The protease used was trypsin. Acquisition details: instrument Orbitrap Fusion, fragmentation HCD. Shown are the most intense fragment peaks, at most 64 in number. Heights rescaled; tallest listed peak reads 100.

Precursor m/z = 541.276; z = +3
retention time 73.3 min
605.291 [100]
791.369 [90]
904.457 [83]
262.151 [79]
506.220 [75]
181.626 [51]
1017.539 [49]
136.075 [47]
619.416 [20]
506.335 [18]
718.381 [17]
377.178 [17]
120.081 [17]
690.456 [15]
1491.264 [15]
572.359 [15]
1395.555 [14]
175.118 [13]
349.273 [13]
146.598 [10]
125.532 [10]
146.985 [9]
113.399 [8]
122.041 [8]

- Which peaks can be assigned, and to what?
  175.12 → y1 +R
262.15 → y2 +S
377.18 → y3 +D
506.22 → y4 +E
605.29 → y5 +V
718.38 → y6 +L
791.37 → b7
904.46 → b8 +L
1017.54 → b9 +L
120.08 → F immonium

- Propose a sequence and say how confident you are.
  1. FGTRVDDLLVEDSR	0.99

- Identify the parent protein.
  (thale cress) hypothetical protein (AT9943_LOCUS17149, A0A7G2F241), residues 672 to 685; number of other genes with the same peptide: 8.

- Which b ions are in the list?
  b7, b8 and b9.

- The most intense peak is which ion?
  The ion y5 accounts for m/z 605.291: the last 5 residues (VEDSR), charge 1+.